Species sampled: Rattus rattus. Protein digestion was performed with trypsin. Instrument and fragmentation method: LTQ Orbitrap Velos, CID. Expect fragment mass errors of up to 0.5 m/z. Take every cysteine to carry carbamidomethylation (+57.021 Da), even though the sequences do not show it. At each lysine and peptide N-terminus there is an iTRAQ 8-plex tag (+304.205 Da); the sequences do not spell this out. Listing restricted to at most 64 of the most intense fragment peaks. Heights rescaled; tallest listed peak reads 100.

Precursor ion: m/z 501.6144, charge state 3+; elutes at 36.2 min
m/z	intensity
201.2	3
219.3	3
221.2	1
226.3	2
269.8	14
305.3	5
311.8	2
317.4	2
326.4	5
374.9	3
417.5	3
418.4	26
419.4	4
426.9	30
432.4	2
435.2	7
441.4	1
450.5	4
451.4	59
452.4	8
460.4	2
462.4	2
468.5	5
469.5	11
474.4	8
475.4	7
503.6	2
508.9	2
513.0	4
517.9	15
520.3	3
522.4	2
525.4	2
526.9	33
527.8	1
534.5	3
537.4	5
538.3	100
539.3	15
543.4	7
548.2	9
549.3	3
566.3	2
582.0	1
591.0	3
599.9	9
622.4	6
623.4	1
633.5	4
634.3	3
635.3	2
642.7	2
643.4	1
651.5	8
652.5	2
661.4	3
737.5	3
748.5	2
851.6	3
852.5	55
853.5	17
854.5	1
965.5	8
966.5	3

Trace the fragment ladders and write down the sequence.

The precursor ion (m/z 501.6144, charge 3+) has a neutral mass of 1501.821 Da.

Starting from water plus a proton (19.018), the y series reads from the C-terminus:
y1 451.4: +432.4 = K(+304.21)
y2 538.3: +86.9 = S
y3 651.5: +113.2 = L/I
What remains between the final y ion and the whole peptide (MH+)? 851.3 = a gap that may be D + K(+304.21), after taking off the terminal +304.21 (this step gives no order)

The b series goes from the N-terminus, and its starting value is a proton (1.007):
b1 418.4: +417.4 = L/I with the terminal +304.21
b3 622.4: +204.0 = a gap that may be F + G, or G + M(+15.99) (this step gives no order)
b4 737.5: +115.1 = D
b5 852.5: +115.0 = D
b6 965.5: +113.0 = L/I
Step from the final b ion to the whole peptide (MH+ - H2O): 519.3 = a gap that may be K(+304.21) + S (this step gives no order)

What the steps support is L[204.0]DDLSK; they leave the rest open. Mass does not tell L from I, so L stands for either.

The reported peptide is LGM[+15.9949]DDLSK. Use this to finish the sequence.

- GM[+15.9949]: calculated 204.057, observed 204.0
The peptide's calculated mass is 1501.827 Da.

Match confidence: 99%
Matched peaks: [(538.3, "y2"), (451.4, "y1"), (852.5, "b5"), (526.9, "b7^2"), (426.9, "b5^2"), (418.4, "b1"), (853.5, "b5 isotope"), (539.3, "y2 isotope"), (517.9, "b7-H2O^2"), (269.8, "y2^2"), (965.5, "b6"), (474.4, "b6-H2O^2"), (651.5, "y3"), (452.4, "y1 isotope"), (543.4, "y7^2"), (622.4, "b3"), (326.4, "y3^2"), (633.5, "y3-H2O"), (419.4, "b1 isotope"), (737.5, "b4"), (966.5, "b6 isotope"), (520.3, "y2-H2O"), (652.5, "y3 isotope"), (623.4, "b3 isotope")]